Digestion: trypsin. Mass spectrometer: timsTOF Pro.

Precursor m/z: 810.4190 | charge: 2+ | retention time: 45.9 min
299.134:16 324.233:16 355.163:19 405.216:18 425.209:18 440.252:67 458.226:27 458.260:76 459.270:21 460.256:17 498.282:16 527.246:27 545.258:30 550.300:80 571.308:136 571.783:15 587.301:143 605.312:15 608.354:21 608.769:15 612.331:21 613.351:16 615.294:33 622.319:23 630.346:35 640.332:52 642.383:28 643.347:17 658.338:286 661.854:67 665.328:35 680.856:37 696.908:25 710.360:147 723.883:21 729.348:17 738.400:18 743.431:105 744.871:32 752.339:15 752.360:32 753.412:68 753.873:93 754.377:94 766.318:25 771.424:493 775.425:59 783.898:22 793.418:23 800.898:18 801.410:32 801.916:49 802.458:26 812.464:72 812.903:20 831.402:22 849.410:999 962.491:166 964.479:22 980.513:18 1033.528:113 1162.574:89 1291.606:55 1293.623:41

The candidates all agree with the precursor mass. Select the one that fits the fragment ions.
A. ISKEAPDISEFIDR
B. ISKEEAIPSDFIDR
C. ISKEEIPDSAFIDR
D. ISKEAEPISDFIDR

Candidate B. Looking at matched b and y ions, we get 6 for A, 15 for B, 8 for C and 10 for D.

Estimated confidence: 0.99
Peak identities:
m/z 425.209: y7++
m/z 440.252: b4-H2O
m/z 458.226: KEEA internal
m/z 458.260: b4
m/z 550.300: y4
m/z 587.301: b5
m/z 630.346: a6
m/z 640.332: b6-H2O
m/z 658.338: b6
m/z 665.328: y5
m/z 710.360: y12++
m/z 743.431: a7
m/z 744.871: y13-H2O++
m/z 752.360: y6
m/z 753.412: b7-H2O
m/z 753.873: y13++
m/z 754.377: y13++ iso1
m/z 771.424: b7
m/z 801.410: prec-H2O++
m/z 801.916: prec-NH3++
m/z 831.402: y7-H2O
m/z 849.410: y7
m/z 962.491: y8
m/z 1033.528: y9
m/z 1162.574: y10
m/z 1291.606: y11